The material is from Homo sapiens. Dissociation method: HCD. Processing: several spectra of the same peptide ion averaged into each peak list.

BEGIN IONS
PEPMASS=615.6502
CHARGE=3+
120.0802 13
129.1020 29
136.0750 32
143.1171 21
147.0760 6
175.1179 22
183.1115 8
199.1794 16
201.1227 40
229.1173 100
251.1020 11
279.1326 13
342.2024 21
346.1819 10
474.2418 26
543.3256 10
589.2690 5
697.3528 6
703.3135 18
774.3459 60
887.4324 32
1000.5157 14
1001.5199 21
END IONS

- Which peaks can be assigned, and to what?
  Imm-F = 120.0802; y1 = 175.1179; int. VE-CO = 201.1227; int. VE = 229.1173; int. VEI = 342.2024; y3 = 346.1819; y4 = 474.2418; y5 = 589.2690; y6 = 703.3135; y7 = 774.3459; y8 = 887.4324; y9 = 1000.5157

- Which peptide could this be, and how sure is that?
  #1 FQQGRVEILANDQGNR (prob. 99%)